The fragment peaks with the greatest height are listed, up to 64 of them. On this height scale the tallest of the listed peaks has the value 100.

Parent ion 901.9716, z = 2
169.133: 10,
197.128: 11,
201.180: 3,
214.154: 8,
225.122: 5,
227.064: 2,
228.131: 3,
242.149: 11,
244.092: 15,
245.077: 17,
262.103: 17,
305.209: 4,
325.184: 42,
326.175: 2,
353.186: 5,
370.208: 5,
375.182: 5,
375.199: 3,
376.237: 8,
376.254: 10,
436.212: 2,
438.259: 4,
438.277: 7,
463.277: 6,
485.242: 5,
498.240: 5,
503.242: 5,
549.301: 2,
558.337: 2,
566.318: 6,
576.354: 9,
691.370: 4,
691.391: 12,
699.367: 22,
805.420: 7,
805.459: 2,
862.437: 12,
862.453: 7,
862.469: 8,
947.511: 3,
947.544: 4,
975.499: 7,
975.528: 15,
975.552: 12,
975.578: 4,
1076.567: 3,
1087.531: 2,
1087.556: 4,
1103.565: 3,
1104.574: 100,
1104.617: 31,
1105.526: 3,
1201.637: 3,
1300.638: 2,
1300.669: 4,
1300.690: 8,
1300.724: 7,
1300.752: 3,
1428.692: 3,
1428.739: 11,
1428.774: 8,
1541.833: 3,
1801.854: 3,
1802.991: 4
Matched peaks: 169.133 internal PV-CO, 197.128 internal PV, 214.154 internal QI-CO, 228.131 internal VQ, 242.149 internal QI, 244.092 y2-H2O, 245.077 y2-NH3, 262.103 y2, 305.209 cleaved tag, 325.184 internal PVQ, 370.208 internal QIQ, 375.182 y3, 376.254 b1, 463.277 b2, 485.242 y4-H2O, 503.242 y4, 576.354 b3, 691.391 b4, 699.367 y6, 805.420 b5, 862.453 b6, 947.544 a7, 975.552 b7, 1087.556 b8-NH3, 1104.574 b8, 1201.637 b9, 1300.690 b10, 1428.774 b11, 1541.833 b12
Proposed peptide: (+304.21)-ASIDNGLEPVQIQD
Probability correct: 99%
PTMs: an iTRAQ 8-plex tag on the N-terminus; Elemental formula: C70[13C]7H127N20[15N]O28; Mass error: -4.3 ppm; Intensity explained: 66%; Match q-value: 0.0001; Observed mass: 1801.929 Da; Residues whose order the peaks leave open: Q13-D14

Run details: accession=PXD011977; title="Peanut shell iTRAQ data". Sample from Arachis hypogaea. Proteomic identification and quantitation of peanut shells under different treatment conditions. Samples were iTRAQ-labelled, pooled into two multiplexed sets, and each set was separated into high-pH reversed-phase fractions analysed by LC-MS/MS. The proteins were cleaved with trypsin. The mass spectrometer used for acquisition was TripleTOF 5600.